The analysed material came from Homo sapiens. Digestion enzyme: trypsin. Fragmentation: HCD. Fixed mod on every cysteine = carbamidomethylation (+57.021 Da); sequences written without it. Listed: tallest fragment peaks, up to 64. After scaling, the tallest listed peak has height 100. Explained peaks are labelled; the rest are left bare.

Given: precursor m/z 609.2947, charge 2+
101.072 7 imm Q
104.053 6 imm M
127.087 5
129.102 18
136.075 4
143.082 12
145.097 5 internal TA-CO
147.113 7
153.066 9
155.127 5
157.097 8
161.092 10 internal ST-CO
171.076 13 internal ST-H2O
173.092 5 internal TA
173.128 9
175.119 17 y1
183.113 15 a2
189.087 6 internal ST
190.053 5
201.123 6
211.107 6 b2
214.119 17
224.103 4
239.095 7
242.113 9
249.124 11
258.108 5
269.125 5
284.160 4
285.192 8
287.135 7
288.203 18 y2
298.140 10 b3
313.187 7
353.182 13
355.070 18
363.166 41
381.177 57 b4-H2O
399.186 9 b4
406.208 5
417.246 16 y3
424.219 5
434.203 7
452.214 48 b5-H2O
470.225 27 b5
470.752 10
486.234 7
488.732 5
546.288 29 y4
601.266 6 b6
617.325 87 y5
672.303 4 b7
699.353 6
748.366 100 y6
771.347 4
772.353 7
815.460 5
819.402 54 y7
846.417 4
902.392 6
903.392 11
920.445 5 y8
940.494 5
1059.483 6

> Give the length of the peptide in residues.
A total of 11 residues.

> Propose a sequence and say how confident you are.
(-17.03)-QVSTAMAEEIR
Confidence: secure